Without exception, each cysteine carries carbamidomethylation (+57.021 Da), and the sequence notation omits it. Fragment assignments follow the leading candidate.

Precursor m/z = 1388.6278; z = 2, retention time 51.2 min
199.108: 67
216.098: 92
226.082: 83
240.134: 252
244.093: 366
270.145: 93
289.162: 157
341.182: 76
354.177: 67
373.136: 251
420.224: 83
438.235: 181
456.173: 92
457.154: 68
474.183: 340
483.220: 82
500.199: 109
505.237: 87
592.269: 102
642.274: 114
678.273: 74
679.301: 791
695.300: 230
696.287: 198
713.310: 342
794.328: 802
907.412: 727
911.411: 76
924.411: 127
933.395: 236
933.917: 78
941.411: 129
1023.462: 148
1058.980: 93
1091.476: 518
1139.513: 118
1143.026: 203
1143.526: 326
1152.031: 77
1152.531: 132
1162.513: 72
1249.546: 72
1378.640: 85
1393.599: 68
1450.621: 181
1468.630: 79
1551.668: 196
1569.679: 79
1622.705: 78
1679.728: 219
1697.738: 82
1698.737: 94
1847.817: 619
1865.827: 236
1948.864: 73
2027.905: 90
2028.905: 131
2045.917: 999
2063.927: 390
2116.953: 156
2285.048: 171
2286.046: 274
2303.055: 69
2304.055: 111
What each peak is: 289.16 y2, 505.24 y4, 592.27 y5, 679.30 y6, 794.33 y7, 907.41 y8, 1468.63 y14, 1569.68 y15, 1697.74 y17, 1865.83 y19, 2063.93 y21, 2303.06 y24, 1152.03 y24^2+, 244.09 b2, 373.14 b3, 474.18 b4, 642.27 b6, 713.31 b7, 911.41 b9, 1091.48 y9-H2O, 1162.51 y10-H2O, 1249.55 y11-H2O, 1393.60 y13-H2O, 1450.62 y14-H2O, 1551.67 y15-H2O, 1622.71 y16-H2O, 1679.73 y17-H2O, 1847.82 y19-H2O, 924.41 y19-H2O^2+, 1948.86 y20-H2O, 2045.92 y21-H2O, 1023.46 y21-H2O^2+, 2116.95 y22-H2O, 1058.98 y22-H2O^2+, 2285.05 y24-H2O, 2286.05 y24-NH3, 1143.03 y24-H2O^2+, 1143.53 y24-NH3^2+, 226.08 b2-H2O, 456.17 b4-H2O, 457.15 b4-NH3, 695.30 b7-H2O, 696.29 b7-NH3, 216.10 a2, 199.11 int TP, 240.13 int PAA, 270.15 int TPA, 341.18 int TPAA, 438.24 int PAAPT, 1152.53 y24^2+ M+1, 1698.74 y17 M+1, 2304.06 y24 M+1
Leading candidate: NEETPAAPTPAGATGGSSAW[Oxidation]LDSSSENR
Match confidence: 0.40
Neutral mass: 2775.241 Da

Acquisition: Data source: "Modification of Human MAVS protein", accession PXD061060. Sample: Homo sapiens. Conditions of this sample: strain: HEK293; material: immunoprecipitated MAVS protein gel band; genotype: MAVS overexpression (plasmid transfection); time: 24 h after transfection; extract: MAVS immunoprecipitation, in-gel trypsin digest. Digestion of the proteins employed trypsin. Acquisition details: instrument Orbitrap Exploris 480, fragmentation HCD.